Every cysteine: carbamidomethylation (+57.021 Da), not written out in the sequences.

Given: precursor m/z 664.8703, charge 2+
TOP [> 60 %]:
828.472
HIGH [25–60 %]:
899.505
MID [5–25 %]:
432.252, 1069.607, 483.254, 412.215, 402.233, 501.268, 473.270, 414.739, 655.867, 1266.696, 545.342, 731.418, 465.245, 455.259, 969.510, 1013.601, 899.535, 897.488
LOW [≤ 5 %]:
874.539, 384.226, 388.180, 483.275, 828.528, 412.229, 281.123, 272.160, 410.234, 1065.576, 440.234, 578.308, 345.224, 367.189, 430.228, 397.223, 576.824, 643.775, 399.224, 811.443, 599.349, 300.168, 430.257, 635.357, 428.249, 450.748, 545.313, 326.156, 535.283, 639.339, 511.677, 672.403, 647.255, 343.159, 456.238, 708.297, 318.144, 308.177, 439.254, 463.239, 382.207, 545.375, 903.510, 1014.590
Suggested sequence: TGTGLAPWLSVAR
Confidence in the match: 99%
Formula: C60H97N17O17; Calculated mass: 1327.7248 Da; Precursor error: +0.9 ppm; Matched intensity: 69%; Bonds covered: 7 of 12; Precursor neutral mass: 1327.726 Da
Explained peaks: 828.472: y7 | 899.505: y8 | 432.252: y4 | 1069.607: y10 | 483.254: b6-H2O | 412.215: b5-H2O | 402.233: a5 | 501.268: b6 | 473.270: a6 | 414.739: y7 2+ | 655.867: parent-H2O 2+ | 545.342: y5 | 731.418: y6 | 897.488: b9 | 272.160: internal-TGL | 1065.576: b11-H2O | 345.224: y3 | 430.228: b5 | 397.223: internal-PWL | 576.824: y11-H2O 2+ | 811.443: y7-NH3 | 300.168: internal-WL

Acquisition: Source species: Caulobacter vibrioides NA1000. Sample details: strain: NA1000; medium: PYE. enzyme=trypsin. Data were collected on timsTOF Pro.